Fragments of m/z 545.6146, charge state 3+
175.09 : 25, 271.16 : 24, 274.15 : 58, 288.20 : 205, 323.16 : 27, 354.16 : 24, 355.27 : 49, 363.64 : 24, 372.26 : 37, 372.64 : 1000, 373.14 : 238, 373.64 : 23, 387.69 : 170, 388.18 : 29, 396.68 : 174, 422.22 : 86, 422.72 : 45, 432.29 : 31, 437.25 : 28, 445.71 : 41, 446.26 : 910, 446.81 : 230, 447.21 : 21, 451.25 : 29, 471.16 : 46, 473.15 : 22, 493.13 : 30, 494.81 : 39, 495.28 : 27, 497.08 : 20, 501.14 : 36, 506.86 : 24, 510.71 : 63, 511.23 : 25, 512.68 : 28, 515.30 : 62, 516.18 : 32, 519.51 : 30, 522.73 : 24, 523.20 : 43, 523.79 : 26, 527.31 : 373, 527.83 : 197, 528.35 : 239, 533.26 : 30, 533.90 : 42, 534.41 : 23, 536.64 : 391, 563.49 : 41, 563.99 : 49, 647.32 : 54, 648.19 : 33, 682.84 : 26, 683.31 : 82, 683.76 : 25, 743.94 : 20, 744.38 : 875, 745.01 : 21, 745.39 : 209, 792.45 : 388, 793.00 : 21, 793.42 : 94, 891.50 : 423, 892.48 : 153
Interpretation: (tmtpro)-ADATEVPGGSGDVR
Probability correct: 99%
Alternatives: -
Mods: a TMTpro tag on the N-terminus; Elemental formula: C61[13C]7H112N18[15N]2O26; Precursor error: -0.8 ppm; Matched intensity: 55%; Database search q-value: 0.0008; Source protein: Viral protein TPX (KY5_3329c, A0A291QA24); Species: Streptomyces formicae; Observed mass: 1633.822 Da; Residues whose order the peaks leave open: A1-E5, G11-D12
Fragment assignments: y1 175.09; y2 274.15; y3-NH3 372.26; y8 2+ 372.64; b5 2+ 396.68; y9 2+ 422.22; y4 446.26; b7 2+ 494.81; y5-H2O 515.30; y5 533.26; y7 647.32; y8 744.38; b5 792.45; b6 891.50; b6 iso1 892.48

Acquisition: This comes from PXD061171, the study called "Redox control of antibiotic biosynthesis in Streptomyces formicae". The sample derives from Streptomyces formicae. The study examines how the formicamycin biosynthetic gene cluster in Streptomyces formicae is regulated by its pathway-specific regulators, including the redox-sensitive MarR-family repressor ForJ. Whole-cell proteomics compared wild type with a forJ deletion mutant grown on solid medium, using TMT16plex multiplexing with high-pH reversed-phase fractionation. The sample: material: whole-cell biomass; medium: SFM agar; time: 5 days growth. Proteins were cut into peptides with trypsin. Instrument and fragmentation method: Orbitrap Eclipse, CID. MS2 resolution: low (0.5 m/z tolerance).